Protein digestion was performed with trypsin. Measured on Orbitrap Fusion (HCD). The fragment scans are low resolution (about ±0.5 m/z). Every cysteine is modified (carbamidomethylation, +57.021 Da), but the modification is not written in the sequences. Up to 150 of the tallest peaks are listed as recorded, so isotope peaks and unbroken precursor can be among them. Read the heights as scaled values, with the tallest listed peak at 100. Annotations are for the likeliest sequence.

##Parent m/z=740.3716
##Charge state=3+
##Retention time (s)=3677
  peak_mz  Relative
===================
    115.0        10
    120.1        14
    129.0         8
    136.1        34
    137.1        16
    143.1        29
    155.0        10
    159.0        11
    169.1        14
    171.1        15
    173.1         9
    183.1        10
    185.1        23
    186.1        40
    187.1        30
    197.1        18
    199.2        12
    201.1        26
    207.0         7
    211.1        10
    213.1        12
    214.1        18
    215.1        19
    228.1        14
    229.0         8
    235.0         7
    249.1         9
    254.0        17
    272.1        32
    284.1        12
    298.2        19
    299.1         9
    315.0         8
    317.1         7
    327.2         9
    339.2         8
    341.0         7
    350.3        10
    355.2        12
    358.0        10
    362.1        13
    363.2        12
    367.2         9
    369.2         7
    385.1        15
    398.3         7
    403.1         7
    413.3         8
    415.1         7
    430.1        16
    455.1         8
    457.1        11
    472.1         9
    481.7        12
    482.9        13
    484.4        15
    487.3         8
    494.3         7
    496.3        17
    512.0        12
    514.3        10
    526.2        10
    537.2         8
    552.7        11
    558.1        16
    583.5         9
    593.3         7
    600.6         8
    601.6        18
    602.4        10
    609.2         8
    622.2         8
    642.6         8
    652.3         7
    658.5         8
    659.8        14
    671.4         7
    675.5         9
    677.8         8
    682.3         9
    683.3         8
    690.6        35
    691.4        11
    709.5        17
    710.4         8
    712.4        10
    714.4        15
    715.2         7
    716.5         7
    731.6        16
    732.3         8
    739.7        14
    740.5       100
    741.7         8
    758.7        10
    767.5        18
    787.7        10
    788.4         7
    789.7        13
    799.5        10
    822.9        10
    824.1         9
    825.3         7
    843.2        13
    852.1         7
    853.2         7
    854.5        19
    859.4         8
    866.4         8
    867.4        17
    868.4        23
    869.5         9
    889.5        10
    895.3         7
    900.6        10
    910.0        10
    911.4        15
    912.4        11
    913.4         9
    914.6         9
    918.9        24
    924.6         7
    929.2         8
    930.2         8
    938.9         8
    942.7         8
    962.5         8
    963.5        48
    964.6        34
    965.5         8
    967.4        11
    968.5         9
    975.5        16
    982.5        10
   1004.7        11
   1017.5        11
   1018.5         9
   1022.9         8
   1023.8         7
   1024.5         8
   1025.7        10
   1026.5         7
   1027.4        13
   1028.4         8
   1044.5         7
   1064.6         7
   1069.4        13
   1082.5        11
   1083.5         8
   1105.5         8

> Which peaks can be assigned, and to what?
155.0: y1 +K[Label:13C(6)15N(2)]
315.0: y2 +C
712.4: y5 +HFI
859.4: y6 +F
1027.4: y8 +PA
658.5: y11++ +SNS
767.5: y13++ +AF
867.4: y15++ +SI
143.1: b2 +AA
272.1: b3 +E
496.3: b10++
1105.5: b11 +N
822.9: b16++
120.1: imm. F
1028.4: y8 iso1

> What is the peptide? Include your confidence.
AAETLSIAFSNSPAFHFICK[Label:13C(6)15N(2)]
Confidence in the match: 0.99
Also possible: none close

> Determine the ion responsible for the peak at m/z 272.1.
The ion b3 gives the peak at m/z 272.1; it corresponds to the first 3 residues (AAE), charge 1+.